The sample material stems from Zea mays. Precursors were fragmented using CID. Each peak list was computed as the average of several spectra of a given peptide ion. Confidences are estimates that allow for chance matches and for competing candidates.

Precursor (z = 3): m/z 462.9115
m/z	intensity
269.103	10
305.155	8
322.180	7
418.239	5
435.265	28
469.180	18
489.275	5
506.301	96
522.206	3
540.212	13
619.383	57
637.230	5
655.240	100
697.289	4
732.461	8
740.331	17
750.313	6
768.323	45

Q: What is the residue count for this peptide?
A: The peptide is 12 residues long.

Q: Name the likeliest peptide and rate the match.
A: HMAEADLLALFR
Probability correct: 99%
Lower-ranked matches: none

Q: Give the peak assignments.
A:
269.10,b2
305.16,y2-NH3
322.18,y2
418.24,y3-NH3
435.27,y3
469.18,b4
489.28,y4-NH3
506.30,y4
522.21,b5-H2O
540.21,b5
619.38,y5
637.23,b6-H2O
655.24,b6
732.46,y6
740.33,a7
750.31,b7-H2O
768.32,b7

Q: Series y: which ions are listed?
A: y2, y3, y4, y5 and y6.